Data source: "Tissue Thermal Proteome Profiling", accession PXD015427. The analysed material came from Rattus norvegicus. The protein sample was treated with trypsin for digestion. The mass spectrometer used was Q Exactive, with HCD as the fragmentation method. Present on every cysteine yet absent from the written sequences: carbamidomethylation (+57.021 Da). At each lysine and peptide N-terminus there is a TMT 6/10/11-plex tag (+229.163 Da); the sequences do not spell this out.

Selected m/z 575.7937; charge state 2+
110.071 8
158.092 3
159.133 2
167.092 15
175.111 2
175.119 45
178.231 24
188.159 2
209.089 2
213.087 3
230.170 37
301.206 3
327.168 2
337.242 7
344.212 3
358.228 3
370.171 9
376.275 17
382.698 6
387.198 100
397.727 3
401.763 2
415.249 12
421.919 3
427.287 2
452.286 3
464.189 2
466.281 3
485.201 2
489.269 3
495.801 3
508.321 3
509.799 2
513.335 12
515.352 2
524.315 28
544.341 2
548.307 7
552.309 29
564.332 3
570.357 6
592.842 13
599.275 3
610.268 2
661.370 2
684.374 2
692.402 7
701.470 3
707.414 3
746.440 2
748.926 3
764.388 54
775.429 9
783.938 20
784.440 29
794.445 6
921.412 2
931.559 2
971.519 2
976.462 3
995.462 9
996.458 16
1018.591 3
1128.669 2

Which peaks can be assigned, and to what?
175.12	y1 +R
387.20	y3 +PD
599.28	y5 +PD
301.21	b1 +A
358.23	b2 +G
415.25	b3 +G
552.31	b4 +H
764.39	b6 +PD
382.70	b6++
976.46	b8 +PD
158.09	y1-NH3
370.17	y3-NH3
485.20	y4-NH3
524.32	a4
213.09	PD internal
110.07	immonium H
230.17	tag ion

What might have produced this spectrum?
AGGHPDPDR (prob. 95%)